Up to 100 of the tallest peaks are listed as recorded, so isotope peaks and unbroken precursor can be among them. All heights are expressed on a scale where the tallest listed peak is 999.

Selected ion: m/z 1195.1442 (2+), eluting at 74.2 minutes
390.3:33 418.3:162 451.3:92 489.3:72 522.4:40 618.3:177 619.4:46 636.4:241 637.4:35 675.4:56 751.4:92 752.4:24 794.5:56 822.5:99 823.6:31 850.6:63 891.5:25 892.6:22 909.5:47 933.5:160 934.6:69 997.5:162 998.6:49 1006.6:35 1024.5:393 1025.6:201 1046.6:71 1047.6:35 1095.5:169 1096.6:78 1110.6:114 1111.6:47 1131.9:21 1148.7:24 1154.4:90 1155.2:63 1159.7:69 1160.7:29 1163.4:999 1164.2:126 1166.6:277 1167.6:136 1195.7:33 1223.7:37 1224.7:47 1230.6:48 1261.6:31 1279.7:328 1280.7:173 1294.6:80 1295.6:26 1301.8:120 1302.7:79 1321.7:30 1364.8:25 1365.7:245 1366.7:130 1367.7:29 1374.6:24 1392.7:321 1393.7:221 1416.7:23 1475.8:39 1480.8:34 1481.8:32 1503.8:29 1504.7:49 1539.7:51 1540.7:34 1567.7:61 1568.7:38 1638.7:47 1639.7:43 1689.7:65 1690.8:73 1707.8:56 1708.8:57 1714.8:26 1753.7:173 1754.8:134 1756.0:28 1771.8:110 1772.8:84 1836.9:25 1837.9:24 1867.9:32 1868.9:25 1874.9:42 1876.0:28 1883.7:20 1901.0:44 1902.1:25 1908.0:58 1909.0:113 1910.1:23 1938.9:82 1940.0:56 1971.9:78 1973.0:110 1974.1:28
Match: [iTRAQ8plex]-IAEGFSDAALIM[Oxidation]VDNAK[iTRAQ8plex]
Estimated confidence: 99%
PTMs: an iTRAQ 8-plex tag on the N-terminus, oxidation on M12 and an iTRAQ 8-plex tag on K17
Elemental formula: C91[13C]14H173N25[15N]2O33S
Theoretical neutral mass: 2388.2820 Da
Explained intensity: 67%
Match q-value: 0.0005
From protein: ER membrane protein complex subunit 8 (Emc8, Q5FVL2)
Protein positions: 112-128
Measured neutral mass: 2388.274 Da
Peak assignments: 390.3 = a1; 418.3 = b1; 451.3 = y1; 489.3 = b2; 522.4 = y2; 618.3 = b3; 619.4 = b3 13C; 636.4 = y3; 637.4 = y3 13C; 675.4 = b4; 751.4 = y4; 752.4 = y4 13C; 794.5 = a5; 822.5 = b5; 823.6 = b5 13C; 850.6 = y5; 891.5 = b6-H2O; 909.5 = b6; 997.5 = y6; 998.6 = y6 13C; 1006.6 = b7-H2O; 1024.5 = b7; 1025.6 = b7 13C; 1095.5 = b8; 1096.6 = b8 13C; 1110.6 = y7; 1111.6 = y7 13C; 1148.7 = b9-H2O; 1166.6 = b9; 1167.6 = b9 13C; 1223.7 = y8; 1261.6 = b10-H2O; 1279.7 = b10; 1280.7 = b10 13C; 1294.6 = y9; 1295.6 = y9 13C; 1364.8 = a11; 1365.7 = y10; 1366.7 = y10 13C; 1392.7 = b11; 1393.7 = b11 13C; 1480.8 = y11; 1481.8 = y11 13C; 1539.7 = b12; 1540.7 = b12 13C; 1567.7 = y12; 1568.7 = y12 13C; 1638.7 = b13; 1639.7 = b13 13C; 1714.8 = y13; 1753.7 = b14; 1754.8 = b14 13C; 1771.8 = y14; 1772.8 = y14 13C; 1867.9 = b15; 1868.9 = b15 13C; 1901.0 = y15; 1902.1 = y15 13C; 1938.9 = b16; 1940.0 = b16 13C; 1971.9 = y16; 1973.0 = y16 13C

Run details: The sample was sourced from Rattus rattus. Experimental condition: material: INS-1E insulinoma cells; strain: INS-1E. Digest: trypsin. Fragment spectra were generated by CID and measured on LTQ Orbitrap Velos. Expect fragment mass errors of up to 0.5 m/z.